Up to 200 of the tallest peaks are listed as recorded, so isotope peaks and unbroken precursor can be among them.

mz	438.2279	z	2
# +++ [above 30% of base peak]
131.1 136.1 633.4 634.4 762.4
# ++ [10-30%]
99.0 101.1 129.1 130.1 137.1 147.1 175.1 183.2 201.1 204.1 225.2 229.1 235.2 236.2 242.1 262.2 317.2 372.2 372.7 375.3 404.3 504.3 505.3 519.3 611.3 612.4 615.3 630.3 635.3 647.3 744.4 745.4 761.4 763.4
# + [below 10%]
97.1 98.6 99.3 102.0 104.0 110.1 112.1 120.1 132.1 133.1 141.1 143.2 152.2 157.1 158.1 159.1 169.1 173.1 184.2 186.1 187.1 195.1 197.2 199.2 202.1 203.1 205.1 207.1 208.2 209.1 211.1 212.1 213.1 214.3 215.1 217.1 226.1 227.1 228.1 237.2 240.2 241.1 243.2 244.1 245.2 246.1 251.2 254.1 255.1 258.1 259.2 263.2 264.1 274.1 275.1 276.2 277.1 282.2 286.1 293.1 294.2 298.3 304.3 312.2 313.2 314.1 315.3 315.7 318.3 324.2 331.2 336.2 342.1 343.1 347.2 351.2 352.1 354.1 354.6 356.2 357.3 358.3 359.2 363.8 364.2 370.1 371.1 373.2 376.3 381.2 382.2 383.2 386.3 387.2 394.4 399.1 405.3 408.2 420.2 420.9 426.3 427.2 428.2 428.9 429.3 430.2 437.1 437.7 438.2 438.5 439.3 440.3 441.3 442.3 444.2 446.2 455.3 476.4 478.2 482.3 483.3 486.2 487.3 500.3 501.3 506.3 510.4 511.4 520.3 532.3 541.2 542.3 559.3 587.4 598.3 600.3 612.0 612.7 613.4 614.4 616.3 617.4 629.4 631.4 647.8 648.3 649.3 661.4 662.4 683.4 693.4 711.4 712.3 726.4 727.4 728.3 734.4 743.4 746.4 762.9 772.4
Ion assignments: 147.1 y1; 204.1 y2; 317.2 y3; 404.3 y4; 519.3 y5; 647.3 y6; 762.4 y7; 229.1 b2; 357.3 b3; 559.3 b5; 129.1 y1-H2O; 630.3 y6-NH3; 744.4 y7-H2O; 211.1 b2-H2O; 541.2 b5-H2O; 201.1 a2; 405.3 y4 isotope; 520.3 y5 isotope; 631.4 y6-NH3 isotope
Putative peptide: LDQDSLGK
Estimated confidence: firm
Modifications: none; Molecular formula: C36H62N10O15; Theoretical neutral mass: 874.4396 Da; Bonds covered: 7 of 7; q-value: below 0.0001; Source protein: Fumarate lyase (Nmar_1260, A9A1H7); Location: 5-12; Taxon: Nitrosopumilus maritimus; Precursor neutral mass: 874.441 Da

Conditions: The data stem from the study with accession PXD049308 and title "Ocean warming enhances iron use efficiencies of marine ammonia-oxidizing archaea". The specimen is from Nitrosopumilus maritimus SCM1. Sample details: strain: SCM1; material: whole cells; medium: trace metal clean medium with 1 mM ammonia. Protease used: trypsin. Spectra were acquired on Orbitrap Fusion. Fragment m/z values are accurate only to about 0.5.